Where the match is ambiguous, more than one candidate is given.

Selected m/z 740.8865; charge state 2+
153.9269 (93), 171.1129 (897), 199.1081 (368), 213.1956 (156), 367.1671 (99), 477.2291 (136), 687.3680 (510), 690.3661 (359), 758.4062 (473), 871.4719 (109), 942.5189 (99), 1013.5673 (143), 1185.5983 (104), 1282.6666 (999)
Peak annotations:
171.1129  a2
199.1081  b2
477.2291  y5
687.3680  y7
690.3661  y15++
758.4062  y8
871.4719  y9
942.5189  y10
1013.5673  y11
1185.5983  y13
1282.6666  y14
Top hit: TPPGDAAIAPLSGGEK, probability 0.99
Modifications: none
Chemical formula: C64H105N17O23
Cleavages seen: 9 of 15
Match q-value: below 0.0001
Protein: Energy-dependent translational throttle protein EttA (ettA, A0ACD4B1E5)
Precursor neutral mass: 1479.758 Da

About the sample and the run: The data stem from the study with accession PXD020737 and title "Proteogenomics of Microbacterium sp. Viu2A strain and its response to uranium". Species: Microbacterium sp. Conditions of this sample: strain: Viu2A. Protease for the digest: trypsin. The instrument was Q Exactive HF.